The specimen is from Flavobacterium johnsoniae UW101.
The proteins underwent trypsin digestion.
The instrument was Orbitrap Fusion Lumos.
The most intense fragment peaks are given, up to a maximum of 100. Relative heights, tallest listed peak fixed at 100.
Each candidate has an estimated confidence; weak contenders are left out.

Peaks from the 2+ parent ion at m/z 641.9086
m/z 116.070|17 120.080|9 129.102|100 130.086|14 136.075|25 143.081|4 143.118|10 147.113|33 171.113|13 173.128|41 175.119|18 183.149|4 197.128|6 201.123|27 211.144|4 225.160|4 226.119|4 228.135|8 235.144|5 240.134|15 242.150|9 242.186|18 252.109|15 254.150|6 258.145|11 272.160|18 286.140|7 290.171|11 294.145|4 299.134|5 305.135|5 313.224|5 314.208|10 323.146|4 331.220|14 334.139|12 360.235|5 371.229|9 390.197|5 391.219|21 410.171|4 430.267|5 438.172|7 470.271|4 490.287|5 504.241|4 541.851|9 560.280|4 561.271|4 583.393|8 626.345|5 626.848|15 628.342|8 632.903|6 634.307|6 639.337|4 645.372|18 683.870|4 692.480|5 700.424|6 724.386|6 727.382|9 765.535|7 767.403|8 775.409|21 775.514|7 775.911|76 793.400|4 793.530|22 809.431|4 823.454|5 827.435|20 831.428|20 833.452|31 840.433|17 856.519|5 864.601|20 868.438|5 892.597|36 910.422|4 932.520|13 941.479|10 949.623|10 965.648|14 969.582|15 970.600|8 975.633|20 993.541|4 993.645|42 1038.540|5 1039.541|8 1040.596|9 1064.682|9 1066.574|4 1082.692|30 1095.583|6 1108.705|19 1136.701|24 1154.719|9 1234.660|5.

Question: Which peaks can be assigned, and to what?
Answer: 147.11: y1 | 290.17: y2 | 391.22: y3 | 490.29: y4 | 700.42: y6 | 856.52: y7 | 1082.69: y9 | 541.85: y9++ | 201.12: b2 | 314.21: b3 | 583.39: b5 | 793.53: b7 | 892.60: b8 | 993.65: b9 | 1136.70: b10 | 129.10: y1-H2O | 130.09: y1-NH3 | 272.16: y2-H2O | 1064.68: y9-H2O | 775.51: b7-H2O | 975.63: b9-H2O | 173.13: a2 | 765.54: a7 | 864.60: a8 | 965.65: a9 | 1108.71: a10 | 632.90: precursor-H2O++

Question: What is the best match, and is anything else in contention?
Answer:
  SIIIRPIVTE[Methyl]K, probability 90%

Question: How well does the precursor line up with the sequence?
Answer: m/z (calc) = 641.9083; error = +0.5 ppm.

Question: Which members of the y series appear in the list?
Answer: y1, y2, y3, y4, y6, y7 and y9.

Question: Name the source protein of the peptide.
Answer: Large ribosomal subunit protein uL23 (rplW, A5FMZ8), residues 2 to 12.